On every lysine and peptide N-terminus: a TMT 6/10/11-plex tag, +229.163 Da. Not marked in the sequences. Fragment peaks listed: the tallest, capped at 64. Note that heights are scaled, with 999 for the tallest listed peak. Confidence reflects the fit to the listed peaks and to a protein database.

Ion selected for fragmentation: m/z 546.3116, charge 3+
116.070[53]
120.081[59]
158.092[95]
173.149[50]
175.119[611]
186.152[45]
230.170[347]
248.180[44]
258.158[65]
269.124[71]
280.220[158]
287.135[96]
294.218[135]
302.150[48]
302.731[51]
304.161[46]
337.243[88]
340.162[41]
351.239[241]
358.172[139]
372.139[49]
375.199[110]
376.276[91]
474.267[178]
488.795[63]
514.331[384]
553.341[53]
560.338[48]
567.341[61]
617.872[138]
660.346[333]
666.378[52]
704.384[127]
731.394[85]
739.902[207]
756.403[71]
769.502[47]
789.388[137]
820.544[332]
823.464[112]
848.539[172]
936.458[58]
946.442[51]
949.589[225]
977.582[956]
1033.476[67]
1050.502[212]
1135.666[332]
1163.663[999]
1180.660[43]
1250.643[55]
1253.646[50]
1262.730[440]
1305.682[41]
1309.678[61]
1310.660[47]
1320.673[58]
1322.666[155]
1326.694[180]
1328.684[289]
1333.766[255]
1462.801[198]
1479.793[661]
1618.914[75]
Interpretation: KNFEWVAER - 99%
Monoisotopic mass: 1635.9139 Da | Error: -0.5 ppm | Matched intensity: 62% | Order not shown by the fragments: none
Fragment matches:
ion	m/z
Imm-F	120.081
y1-NH3	158.092
y1	175.119
cleaved tag	230.170
y2-NH3	287.135
b1^2	294.218
y2	304.161
b2^2	351.239
y3-NH3	358.172
y3	375.199
y4	474.267
y5	660.346
y6	789.388
a3	820.544
b3	848.539
y7	936.458
a4	949.589
b4	977.582
y8-NH3	1033.476
y8	1050.502
a5	1135.666
b5	1163.663
b6	1262.730
b7	1333.766
b8	1462.801

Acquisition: Biological source: Canis lupus familiaris. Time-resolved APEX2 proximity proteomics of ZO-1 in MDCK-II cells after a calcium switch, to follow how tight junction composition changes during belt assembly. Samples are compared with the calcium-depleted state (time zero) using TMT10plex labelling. Conditions of this sample: strain: MDCK-II. The proteins had been digested by trypsin. Instrument | Orbitrap Fusion Lumos.